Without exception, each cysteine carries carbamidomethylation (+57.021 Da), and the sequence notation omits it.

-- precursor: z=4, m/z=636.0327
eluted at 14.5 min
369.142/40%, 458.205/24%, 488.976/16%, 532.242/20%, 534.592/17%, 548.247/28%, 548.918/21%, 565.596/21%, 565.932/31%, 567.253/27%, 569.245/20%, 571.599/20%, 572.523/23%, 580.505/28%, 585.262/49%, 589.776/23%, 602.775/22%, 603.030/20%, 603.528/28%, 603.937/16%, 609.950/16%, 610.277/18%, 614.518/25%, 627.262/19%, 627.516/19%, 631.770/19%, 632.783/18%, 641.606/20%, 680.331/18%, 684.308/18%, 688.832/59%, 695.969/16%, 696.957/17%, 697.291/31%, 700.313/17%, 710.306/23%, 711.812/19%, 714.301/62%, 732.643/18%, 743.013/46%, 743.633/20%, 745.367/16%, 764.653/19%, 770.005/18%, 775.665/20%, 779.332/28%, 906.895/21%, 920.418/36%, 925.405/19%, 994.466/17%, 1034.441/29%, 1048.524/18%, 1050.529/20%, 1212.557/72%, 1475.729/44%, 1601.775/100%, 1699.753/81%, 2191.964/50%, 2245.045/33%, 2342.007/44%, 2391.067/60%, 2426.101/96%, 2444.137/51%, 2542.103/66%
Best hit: AQQQEEQGS[+79.9663]VNDVKEEEKEEK - confident, 99%
Monoisotopic mass: 2540.0916 Da
Matched intensity: 34%
Backbone bonds with an ion: 10 of 20
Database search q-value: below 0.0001
Protein match: Ribosomal biogenesis protein LAS1L (LAS1L, Q9Y4W2)
Position in protein: 552-572
Organism: Homo sapiens
Annotation: y13^3+ 548.25, y14^3+ 567.25, b5 585.26, y15^3+ 609.95, prec-NH3^4+ 631.77, y11^2+ 688.83, y17^3+ 695.97, b6-NH3 697.29, b6 714.30, y7 920.42, y17-H3PO4^2+ 994.47, y17-H2O^2+ 1034.44, y8 1048.52, y12 1475.73, y14-H3PO4 1601.78, y14 1699.75, y19 2342.01

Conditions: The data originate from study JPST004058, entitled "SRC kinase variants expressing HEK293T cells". Derived from Homo sapiens. Sample conditions: strain: HEK293T; material: cell lysate; extract: TiO2 phosphopeptide enrichment; genotype: GFP only (control). Digestion was done with trypsin.